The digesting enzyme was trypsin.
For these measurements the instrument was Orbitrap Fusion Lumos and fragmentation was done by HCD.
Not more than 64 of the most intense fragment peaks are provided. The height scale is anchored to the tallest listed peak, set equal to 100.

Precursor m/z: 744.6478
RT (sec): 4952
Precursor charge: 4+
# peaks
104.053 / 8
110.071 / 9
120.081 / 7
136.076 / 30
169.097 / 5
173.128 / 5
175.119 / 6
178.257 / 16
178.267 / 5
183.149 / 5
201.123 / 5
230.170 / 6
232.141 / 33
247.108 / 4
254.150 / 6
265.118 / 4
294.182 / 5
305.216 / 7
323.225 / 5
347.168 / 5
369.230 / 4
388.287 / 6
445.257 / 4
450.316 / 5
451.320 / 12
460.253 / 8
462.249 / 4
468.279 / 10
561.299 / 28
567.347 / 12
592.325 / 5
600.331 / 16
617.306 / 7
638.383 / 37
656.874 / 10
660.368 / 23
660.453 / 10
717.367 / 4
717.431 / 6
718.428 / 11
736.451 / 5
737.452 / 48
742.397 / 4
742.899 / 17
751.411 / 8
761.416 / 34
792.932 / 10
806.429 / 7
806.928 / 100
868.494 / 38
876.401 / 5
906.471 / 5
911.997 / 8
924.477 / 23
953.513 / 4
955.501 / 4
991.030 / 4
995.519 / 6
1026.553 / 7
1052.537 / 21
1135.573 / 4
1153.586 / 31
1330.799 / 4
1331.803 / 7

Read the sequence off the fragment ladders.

Taking the precursor at m/z 744.6478 with its charge of 4+, we get a neutral mass of 2974.562 Da.

y ions in order from the C-terminus, measured from water plus a proton (19.018):
y1 175.119: +156.101 = R
y2 232.141: +57.022 = G
y3 347.168: +115.027 = D
y4 460.253: +113.085 = L/I
y5 561.299: +101.046 = T
y6 660.368: +99.069 = V
y7 761.416: +101.048 = T
y8 924.477: +163.061 = Y
y9 995.519: +71.042 = A
y10 1052.537: +57.018 = G
y11 1153.586: +101.049 = T
Gap between the last y ion and the whole peptide (MH+): 1821.98 = unidentified residues

b ladder, starting at 1.007 for a proton, read from the N-terminus:
b1 468.279: +467.272 = Y with the terminal +304.21
b2 567.347: +99.068 = V
b3 638.383: +71.036 = A
b4 737.452: +99.069 = V
b5 868.494: +131.042 = M

Given the precursor mass, the b ion at 868.494 and the y ion at 1153.586 break bonds that are 954.50 apart: unidentified residues

The steps fix (+304.21)-YVAVM[954.50 Da]TGAYTVTLDGR, where a mass stands for residues that they leave open. L is written for L/I.

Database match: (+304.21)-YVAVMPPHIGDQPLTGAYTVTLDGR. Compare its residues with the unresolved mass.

- PPHIGDQPL: calculated 954.492, observed 954.50
Calculated mass 2974.555 Da; observed 2974.562 Da.

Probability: 0.99
Matched peaks: 104.053 is imm. M, 110.071 is imm. H, 136.076 is imm. Y, 173.128 is internal TV-CO, 175.119 is y1, 201.123 is internal TV, 232.141 is y2, 247.108 is internal YT-H2O, 265.118 is internal YT, 305.216 is whole tag, 347.168 is y3, 445.257 is internal PPHI, 460.253 is y4, 468.279 is b1, 561.299 is y5, 567.347 is b2, 600.331 is b8²⁺, 617.306 is internal PPHIGD, 638.383 is b3, 656.874 is b9²⁺, 660.368 is y6, 737.452 is b4, 742.899 is b11²⁺, 761.416 is y7, 806.928 is b12²⁺, 868.494 is b5, 906.471 is y8-H2O, 911.997 is b14²⁺, 924.477 is y8, 953.513 is b15-H2O²⁺, 991.030 is b16²⁺, 995.519 is y9, 1026.553 is b17²⁺, 1052.537 is y10, 1135.573 is y11-H2O, 1153.586 is y11